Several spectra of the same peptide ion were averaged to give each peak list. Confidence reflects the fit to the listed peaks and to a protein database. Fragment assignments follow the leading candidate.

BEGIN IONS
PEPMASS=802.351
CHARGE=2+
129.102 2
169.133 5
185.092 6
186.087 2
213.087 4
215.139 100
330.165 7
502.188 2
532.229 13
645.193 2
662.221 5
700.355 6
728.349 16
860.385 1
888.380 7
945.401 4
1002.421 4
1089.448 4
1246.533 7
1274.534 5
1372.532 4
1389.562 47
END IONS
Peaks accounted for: 215.139 y2+ +PV | 330.165 y3+ +D | 532.229 b5+ | 728.349 b7+ +PV | 888.380 b8+ +C(+57.02) | 945.401 b9+ +G | 1002.421 b10+ +G | 1089.448 b11+ +S | 1274.534 b13+ +NA | 1389.562 b14+ +D | 1372.532 b14-NH3+ | 700.355 a7+ | 860.385 a8+ | 1246.533 a13+ | 185.092 DP-CO internal | 186.087 NA internal | 213.087 DP internal
ID: RASGC(+57.02)PVC(+57.02)GGSNADPV
ID confidence: 0.99
PTMs: carbamidomethylation on C5 and carbamidomethylation on C8 | Calculated monoisotopic mass: 1602.6879 Da | Explained intensity: 94% | Cleavages seen: 8 of 15 | Stretches of unproven order: R1-C5, P6-V7, N12-A13, P15-V16

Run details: The material is from Escherichia coli. The fragments were produced by HCD.